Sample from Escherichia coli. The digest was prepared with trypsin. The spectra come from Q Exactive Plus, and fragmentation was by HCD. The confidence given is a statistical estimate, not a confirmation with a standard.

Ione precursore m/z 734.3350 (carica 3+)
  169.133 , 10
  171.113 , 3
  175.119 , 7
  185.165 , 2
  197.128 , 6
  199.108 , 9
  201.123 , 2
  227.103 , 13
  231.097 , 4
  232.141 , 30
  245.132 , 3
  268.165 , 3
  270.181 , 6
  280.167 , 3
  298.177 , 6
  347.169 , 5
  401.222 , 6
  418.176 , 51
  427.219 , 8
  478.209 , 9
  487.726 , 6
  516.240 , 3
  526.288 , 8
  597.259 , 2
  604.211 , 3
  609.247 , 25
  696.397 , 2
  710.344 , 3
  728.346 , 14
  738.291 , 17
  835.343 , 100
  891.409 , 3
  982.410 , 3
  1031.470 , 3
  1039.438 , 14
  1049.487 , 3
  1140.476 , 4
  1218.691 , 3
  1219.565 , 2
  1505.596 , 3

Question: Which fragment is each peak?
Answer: 175.119: y1 +R, 232.141: y2 +G, 347.169: y3 +D, 478.209: y4 +M, 609.247: y5 +M, 738.291: y6 +E, 835.343: y7 +P, 418.176: y7^2, 982.410: y8 +F, 1039.438: y9 +G, 1140.476: y10 +T, 1505.596: y13 +SDY, 171.113: b2 +GL, 268.165: b3 +P, 696.397: b7, 231.097: y4-NH3^2, 169.133: internal-PV-CO, 197.128: internal-PV, 199.108: internal-PE-CO, 201.123: internal-VT, 227.103: internal-PE, 280.167: internal-PVT-H2O, 298.177: internal-PVT, 427.219: internal-PVTE, 526.288: internal-PVTEV, 604.211: internal-PEMMD

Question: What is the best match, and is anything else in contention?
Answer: GLPVTEVSDYTGFPEMMDGR
Reliability: 99%

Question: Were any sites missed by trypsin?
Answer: It has none.

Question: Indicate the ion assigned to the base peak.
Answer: The peak at m/z 835.343 is assigned to y7, which represents the last 7 residues (PEMMDGR), charge 1+.

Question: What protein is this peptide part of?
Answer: Bifunctional purine biosynthesis protein PurH (purH, Q8X611), residues 48 to 67.